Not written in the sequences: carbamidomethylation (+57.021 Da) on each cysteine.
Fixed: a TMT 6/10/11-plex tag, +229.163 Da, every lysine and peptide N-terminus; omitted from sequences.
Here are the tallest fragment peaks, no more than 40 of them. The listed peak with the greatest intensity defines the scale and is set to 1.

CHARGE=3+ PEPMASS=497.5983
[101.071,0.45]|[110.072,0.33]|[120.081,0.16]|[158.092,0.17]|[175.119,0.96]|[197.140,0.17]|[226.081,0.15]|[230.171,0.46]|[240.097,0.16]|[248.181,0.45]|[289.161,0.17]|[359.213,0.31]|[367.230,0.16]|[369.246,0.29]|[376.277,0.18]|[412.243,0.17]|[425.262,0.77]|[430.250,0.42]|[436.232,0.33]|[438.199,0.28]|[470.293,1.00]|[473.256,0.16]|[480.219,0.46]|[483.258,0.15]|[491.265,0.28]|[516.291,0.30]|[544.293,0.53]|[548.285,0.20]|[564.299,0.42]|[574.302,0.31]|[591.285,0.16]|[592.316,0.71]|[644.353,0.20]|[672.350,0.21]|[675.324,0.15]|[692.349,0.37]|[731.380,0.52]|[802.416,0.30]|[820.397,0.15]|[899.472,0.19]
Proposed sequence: SSSTPASQNNLR
Estimated confidence: 99%
Modifications: only the fixed ones
Molecular formula: C57[13C]4H104N19[15N]O23
Monoisotopic mass: 1489.7688 Da
Precursor mass error: +2.9 ppm
Intensity explained: 38%
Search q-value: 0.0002
Protein match: ADP-ribosylation factor-like protein 2-binding protein (Arl2bp, Q4V8C5)
Protein positions: 151-162
Ions assigned:
* 101.071 = Q immonium
* 158.092 = y1-NH3
* 175.119 = y1
* 230.171 = whole tag
* 473.256 = b3-H2O
* 491.265 = b3
* 516.291 = y4
* 574.302 = b4-H2O
* 592.316 = b4
* 644.353 = y5
* 731.380 = y6
* 802.416 = y7
* 899.472 = y8
Likely interfering peptide: EANQQQQFNR, 3+, precursor 497.92. Ions: y2 289.161, b2 430.250, y3 436.232, b3 544.293, b4 672.350, y5 692.349

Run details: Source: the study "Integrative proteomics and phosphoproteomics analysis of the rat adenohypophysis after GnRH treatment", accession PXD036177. Source species: Rattus norvegicus. Sample details: material: adenohypophysis; multiplexed conditions: negative control and GnRH (gonadorelin) treated. Protease: trypsin. Fragmentation: HCD; instrument: Q Exactive HF.